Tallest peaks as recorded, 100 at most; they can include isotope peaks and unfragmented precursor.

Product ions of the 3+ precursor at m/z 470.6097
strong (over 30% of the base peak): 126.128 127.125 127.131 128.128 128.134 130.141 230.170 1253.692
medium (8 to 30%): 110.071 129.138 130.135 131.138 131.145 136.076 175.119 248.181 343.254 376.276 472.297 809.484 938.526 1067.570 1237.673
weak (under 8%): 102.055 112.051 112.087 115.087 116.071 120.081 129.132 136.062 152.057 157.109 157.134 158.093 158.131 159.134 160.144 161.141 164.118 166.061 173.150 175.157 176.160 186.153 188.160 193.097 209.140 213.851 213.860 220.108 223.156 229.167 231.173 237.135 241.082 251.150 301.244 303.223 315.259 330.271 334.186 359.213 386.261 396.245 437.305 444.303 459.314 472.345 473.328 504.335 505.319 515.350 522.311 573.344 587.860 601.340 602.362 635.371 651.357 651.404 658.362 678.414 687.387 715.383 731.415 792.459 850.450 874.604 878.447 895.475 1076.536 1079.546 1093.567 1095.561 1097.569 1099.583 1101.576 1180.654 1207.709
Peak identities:
175.12 → y1
809.48 → y5
938.53 → y6
1067.57 → y7
343.25 → b1
472.30 → b2
601.34 → b3
658.36 → b4
715.38 → b5
878.45 → b6
157.11 → y1-H2O
158.09 → y1-NH3
515.35 → y2-NH3
678.41 → y3-NH3
792.46 → y5-NH3
315.26 → a1
444.30 → a2
573.34 → a3
687.39 → a5
850.45 → a6
635.37 → internal GGYK[TMT6plex]
102.06 → imm(E)
112.09 → imm(R-NH3)
136.08 → imm(Y)
230.17 → whole tag
126.13 → tag reporter
127.13 → tag reporter
127.13 → tag reporter
128.13 → tag reporter
128.13 → tag reporter
129.13 → tag reporter
129.14 → tag reporter
130.14 → tag reporter
130.14 → tag reporter
131.14 → tag reporter
131.15 → tag reporter
231.17 → whole tag iso1
Putative IDs:
1) [TMT6plex]-IEEGGYK[TMT6plex]R - almost certain, 99%
PTMs: a TMT 6/10/11-plex tag on the N-terminus and a TMT 6/10/11-plex tag on K7; Calculated mass: 1408.8080 Da; Precursor mass error: -0.5 ppm; Intensity explained: 70%; Backbone bonds with an ion: 7 of 7; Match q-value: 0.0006; Protein's organism: Homo sapiens; Precursor neutral mass: 1408.807 Da

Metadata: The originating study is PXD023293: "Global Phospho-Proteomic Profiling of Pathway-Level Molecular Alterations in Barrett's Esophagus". The sample derives from Homo sapiens. Sample details: material: esophageal biopsy; multiplexed: Barrett's esophagus, paired adjacent normal and non-Barrett's control biopsies. Protease for the digest: trypsin. Instrument | Q Exactive HF-X. Where isotope peaks gave a fragment's charge, it was converted to its singly charged m/z.